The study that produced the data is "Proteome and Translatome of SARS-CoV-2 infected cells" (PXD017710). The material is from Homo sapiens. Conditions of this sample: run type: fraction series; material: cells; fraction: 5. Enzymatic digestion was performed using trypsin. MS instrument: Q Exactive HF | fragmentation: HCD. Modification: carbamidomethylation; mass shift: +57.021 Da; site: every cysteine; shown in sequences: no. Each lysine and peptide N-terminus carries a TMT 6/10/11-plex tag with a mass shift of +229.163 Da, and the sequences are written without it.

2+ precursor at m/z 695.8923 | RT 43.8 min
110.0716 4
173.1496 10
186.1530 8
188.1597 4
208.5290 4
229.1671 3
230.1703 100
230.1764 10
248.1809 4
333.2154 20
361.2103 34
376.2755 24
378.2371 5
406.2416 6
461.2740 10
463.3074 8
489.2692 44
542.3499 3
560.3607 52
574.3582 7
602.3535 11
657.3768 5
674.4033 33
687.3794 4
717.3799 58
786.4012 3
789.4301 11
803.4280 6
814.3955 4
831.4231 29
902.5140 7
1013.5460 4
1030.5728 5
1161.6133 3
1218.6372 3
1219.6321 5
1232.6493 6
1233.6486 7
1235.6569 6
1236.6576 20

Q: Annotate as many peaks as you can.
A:
- 376.2755: y(1) +K
- 463.3074: y(2) +S
- 560.3607: y(3) +P
- 674.4033: y(4) +N
- 789.4301: y(5) +D
- 902.5140: y(6) +L
- 1030.5728: y(7) +Q
- 361.2103: b(1) +M
- 489.2692: b(2) +Q
- 602.3535: b(3) +L
- 717.3799: b(4) +D
- 831.4231: b(5) +N
- 542.3499: y(3)-H2O
- 657.3768: y(4)-NH3
- 1013.5460: y(7)-NH3
- 814.3955: b(5)-NH3
- 333.2154: a(1)
- 461.2740: a(2)
- 574.3582: a(3)
- 803.4280: a(5)
- 687.3794: precursor-NH3²⁺
- 230.1703: tag ion

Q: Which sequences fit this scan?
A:
  MQLDNPSK	99%

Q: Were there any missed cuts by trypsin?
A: No site was missed.